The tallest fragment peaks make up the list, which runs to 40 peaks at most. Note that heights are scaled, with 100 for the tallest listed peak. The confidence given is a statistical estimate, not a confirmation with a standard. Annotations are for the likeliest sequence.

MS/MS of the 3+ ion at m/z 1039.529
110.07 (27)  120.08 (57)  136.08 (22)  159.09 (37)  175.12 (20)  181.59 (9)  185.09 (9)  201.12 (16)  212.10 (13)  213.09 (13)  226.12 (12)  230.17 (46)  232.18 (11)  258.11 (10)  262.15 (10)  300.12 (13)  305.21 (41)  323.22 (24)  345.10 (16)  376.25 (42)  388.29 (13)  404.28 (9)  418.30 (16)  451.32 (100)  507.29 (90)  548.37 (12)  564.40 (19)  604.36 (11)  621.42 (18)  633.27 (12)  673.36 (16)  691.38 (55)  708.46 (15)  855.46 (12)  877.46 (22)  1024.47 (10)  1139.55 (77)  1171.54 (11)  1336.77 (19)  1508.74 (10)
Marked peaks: {"451.32": "y1", "564.40": "y2", "621.42": "y3", "708.46": "y4", "1508.74": "y11", "376.25": "b1", "507.29": "b2", "691.38": "b4", "877.46": "b5", "1139.55": "b7", "673.36": "b4-H2O", "185.09": "PS internal", "201.12": "LS internal", "213.09": "PD internal", "258.11": "QE internal", "633.27": "PSWFD internal", "120.08": "F immonium", "159.09": "W immonium", "305.21": "cleaved tag"}
Peptide call: (tmtpro)-AMPSWFDIVGLSPDSQEDESGIK(tmtpro) 90%
Formula: C126[13C]14H216N28[15N]4O45S | Calculated monoisotopic mass: 3115.5669 Da | Explained intensity: 66% | Bond coverage: 10 of 22 | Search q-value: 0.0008 | Protein match: Acyl-protein thioesterase 1 (Lypla1, P97823) | Species: Mus musculus | Cleavage: one end was not made by the enzyme

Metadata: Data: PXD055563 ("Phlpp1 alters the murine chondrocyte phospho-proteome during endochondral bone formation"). The sample analysed here came from Mus musculus. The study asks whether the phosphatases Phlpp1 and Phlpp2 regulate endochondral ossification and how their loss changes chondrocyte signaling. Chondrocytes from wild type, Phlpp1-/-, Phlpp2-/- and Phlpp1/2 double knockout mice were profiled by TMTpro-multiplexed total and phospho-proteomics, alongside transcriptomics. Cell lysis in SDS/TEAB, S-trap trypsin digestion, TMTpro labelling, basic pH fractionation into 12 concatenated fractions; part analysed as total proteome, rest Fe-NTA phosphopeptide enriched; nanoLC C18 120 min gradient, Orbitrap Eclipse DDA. The sample: material: chondrocytes; extract: total protein (unenriched); fraction: 10. Proteins were digested with trypsin.